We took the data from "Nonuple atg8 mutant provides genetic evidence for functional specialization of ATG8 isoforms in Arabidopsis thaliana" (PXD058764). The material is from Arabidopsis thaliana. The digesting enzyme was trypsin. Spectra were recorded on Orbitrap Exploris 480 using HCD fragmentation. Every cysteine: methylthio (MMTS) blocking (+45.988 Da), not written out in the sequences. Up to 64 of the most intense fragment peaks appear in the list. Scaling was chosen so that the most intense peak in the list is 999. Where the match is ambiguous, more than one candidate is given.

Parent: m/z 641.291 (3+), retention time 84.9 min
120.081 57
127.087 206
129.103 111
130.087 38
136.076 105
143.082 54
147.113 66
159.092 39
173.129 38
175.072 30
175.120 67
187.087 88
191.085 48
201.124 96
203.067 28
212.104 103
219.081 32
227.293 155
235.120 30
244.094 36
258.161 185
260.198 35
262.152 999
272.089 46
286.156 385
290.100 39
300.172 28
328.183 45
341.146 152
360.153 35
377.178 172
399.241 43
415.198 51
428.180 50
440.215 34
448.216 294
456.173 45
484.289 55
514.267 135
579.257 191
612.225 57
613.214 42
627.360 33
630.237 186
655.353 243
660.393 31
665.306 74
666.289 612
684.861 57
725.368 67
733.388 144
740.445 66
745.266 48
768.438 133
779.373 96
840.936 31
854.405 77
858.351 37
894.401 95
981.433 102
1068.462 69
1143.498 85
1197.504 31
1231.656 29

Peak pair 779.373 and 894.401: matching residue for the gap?
The residue matching the gap of 115.028 is aspartate (D), residue mass 115.027.

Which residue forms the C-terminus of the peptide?
Arginine [R].

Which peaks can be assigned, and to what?
175.120 [y1 +R], 262.152 [y2 +S], 377.178 [y3 +N[+0.9840]], 448.216 [y4 +A], 579.257 [y5 +M], 666.289 [y6 +S], 779.373 [y7 +I], 894.401 [y8 +D], 981.433 [y9 +S], 1068.462 [y10 +S], 1197.504 [y11 +E], 286.156 [b2 +VW], 399.241 [b3 +L], 514.267 [b4 +D], 725.368 [b6 +PN], 854.405 [b7 +E], 1143.498 [b10 +SSD], 360.153 [y3-NH3], 258.161 [a2], 173.129 [int IS-CO], 175.072 [int SS], 191.085 [int SM-CO], 201.124 [int IS], 203.067 [int SD], 212.104 [int PN], 219.081 [int SM], 244.094 [int NE], 272.089 [int SSD-H2O], 290.100 [int SSD], 300.172 [int WL], 341.146 [int PNE], 415.198 [int WLD], 428.180 [int PNES], 440.215 [int LDPN], 456.173 [int DPNE], 630.237 [int PNESSD], 159.092 [imm. W]

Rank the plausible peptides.
VWLDPNESSDISMAN[+0.9840]SR (0.99)